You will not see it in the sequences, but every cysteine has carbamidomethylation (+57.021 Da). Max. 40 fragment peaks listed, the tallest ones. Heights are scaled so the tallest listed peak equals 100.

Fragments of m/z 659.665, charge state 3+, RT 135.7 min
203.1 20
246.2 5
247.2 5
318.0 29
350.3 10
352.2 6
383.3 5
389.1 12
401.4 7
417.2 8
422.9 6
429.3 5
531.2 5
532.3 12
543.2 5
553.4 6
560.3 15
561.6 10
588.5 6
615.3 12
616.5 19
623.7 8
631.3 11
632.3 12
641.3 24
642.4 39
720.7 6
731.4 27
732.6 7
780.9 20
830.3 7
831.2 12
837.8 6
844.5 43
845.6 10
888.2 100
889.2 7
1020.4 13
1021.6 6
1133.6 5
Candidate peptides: {"AMDVDGMGDKIIDQLVEK": "confident, 99%"}
Molecular formula: C83H141N21O30S2
Theoretical neutral mass: 1975.9595 Da
Bond coverage: 9 of 17
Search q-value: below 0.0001
From protein: DNA ligase (ligA, Q8XBL5)
Location: 448-465
Species: Escherichia coli
Order not fixed by the main ion series: A1-M2, G6-D9, Q14-K18
Assigned peaks:
y5: 616.5
y6: 731.4
y7: 844.5
y7²⁺: 422.9
y9²⁺: 543.2
y14²⁺: 780.9
y16²⁺: 888.2
b2: 203.1
b3: 318.0
b4: 417.2
b5: 532.3
b10: 1020.4
b11: 1133.6
b12²⁺: 623.7
a4 or b8²⁺: 389.1
y7 13C: 845.6
b10 13C: 1021.6

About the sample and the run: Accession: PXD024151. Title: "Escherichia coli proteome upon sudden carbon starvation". Sample: Escherichia coli. Experimental condition: material: cells. Proteins were subjected to digestion with trypsin. The instrument was LTQ Orbitrap Elite, and the fragmentation method was CID. Low-resolution MS/MS; allow 0.5 m/z on fragment masses.